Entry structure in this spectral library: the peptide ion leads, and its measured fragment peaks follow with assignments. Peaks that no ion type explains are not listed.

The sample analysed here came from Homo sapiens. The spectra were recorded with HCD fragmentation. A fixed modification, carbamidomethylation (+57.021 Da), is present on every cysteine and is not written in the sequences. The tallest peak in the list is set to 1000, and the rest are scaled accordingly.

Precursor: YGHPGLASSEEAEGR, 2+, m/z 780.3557
110.07=459 [H immonium]
155.08=35 [int PG]
175.12=14 [y1]
232.14=92 [y2]
235.12=85 [int HP]
268.16=27 [int PGL]
330.16=29 [a3]
340.14=221 [b3-H2O]
358.15=455 [b3]
432.22=75 [y4]
561.26=76 [y5]
601.79=97 [y12++]
625.31=32 [b6]
661.31=192 [y13-H2O++]
670.32=73 [y13++]
696.35=22 [b7]
777.34=38 [y7]
864.36=162 [y8]
935.40=127 [y9]
1048.49=58 [y10]
1105.51=163 [y11]
1184.55=35 [y12-H2O]
1202.56=1000 [y12]
Chance of being right: 99%

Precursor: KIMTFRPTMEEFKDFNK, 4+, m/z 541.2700
120.08=218 [F immonium]
129.10=1000 [y1-H2O]
130.09=88 [y1-NH3]
147.11=123 [y1]
217.14=168 [int IM-CO]
225.16=120 [b2-NH3]
242.19=45 [b2]
245.13=65 [int IM]
261.15=48 [y2]
276.17=49 [int FK]
326.18=38 [y5++]
391.20=68 [y3-NH3]
399.71=378 [y6++]
408.22=214 [y3]
455.23=43 [y7-H2O++]
455.73=48 [y7-H2O++ M+1]
506.22=37 [y4-NH3]
523.25=303 [y4]
537.02=282 [precursor-NH3++++]
537.27=498 [precursor-NH3++++ M+1]
553.80=38 [b9++]
597.29=38 [y14+++]
597.63=71 [y14+++ M+1]
609.80=40 [b10-NH3++]
618.32=75 [b10++]
640.97=243 [y15+++]
641.31=360 [y15+++ M+1]
651.35=112 [y5]
674.33=75 [b11-NH3++]
678.67=166 [y16+++]
679.00=300 [y16+++ M+1]
682.84=138 [b11++]
798.41=69 [y6]
844.91=37 [y13++]
886.92=53 [y14-NH3++]
895.43=169 [y14++]
960.95=48 [y15++]
Chance of being right: 90%

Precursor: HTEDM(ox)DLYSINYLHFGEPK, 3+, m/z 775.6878
110.07=360 [H immonium]
129.10=194 [y1-H2O]
136.08=438 [Y immonium]
147.11=117 [y1]
173.13=84 [int SI-CO]
201.12=117 [int SI]
226.15=211 [y2-H2O]
233.09=84 [b4-H2O++]
239.11=246 [b2]
244.17=1000 [y2]
315.17=68 [int SIN]
355.20=77 [y3-H2O]
357.68=75 [y6++]
430.23=208 [y4]
483.18=91 [b4]
545.71=98 [b9-H2O++]
552.78=106 [y9++]
577.30=371 [y5]
652.84=78 [y11++]
714.36=505 [y6]
727.23=82 [b6-H2O]
745.25=381 [b6]
749.81=86 [b12++]
754.36=217 [precursor-CH4SO+++]
769.69=459 [precursor-H2O+++]
827.44=356 [y7]
840.32=100 [b7-H2O]
858.33=417 [b7]
874.88=95 [b14++]
990.50=253 [y8]
1021.39=179 [b8]
1032.94=116 [b17-NH3++]
1041.45=217 [b17++]
1062.51=71 [y18-CH4SO++]
1087.52=70 [y9-NH3]
1090.41=247 [b9-H2O]
1094.49=67 [y18++]
1104.55=451 [y9]
1108.42=114 [b9]
1217.63=112 [y10]
1304.66=171 [y11]
Chance of being right: 99%

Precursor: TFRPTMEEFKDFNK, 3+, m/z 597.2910
120.08=712 [F immonium]
129.10=1000 [y1-H2O]
130.09=219 [y1-NH3]
147.11=204 [y1]
221.13=383 [a2]
261.16=110 [y2]
391.20=115 [y3-NH3]
405.23=101 [b3]
408.22=447 [y3]
488.21=125 [b8-NH3++]
523.25=526 [y4]
585.31=110 [b5-H2O]
603.32=201 [b5]
651.35=184 [y5]
734.36=139 [b6]
798.41=115 [y6]
863.41=544 [b7]
927.45=123 [y7]
992.45=713 [b8]
1139.52=195 [b9]
Chance of being right: 99%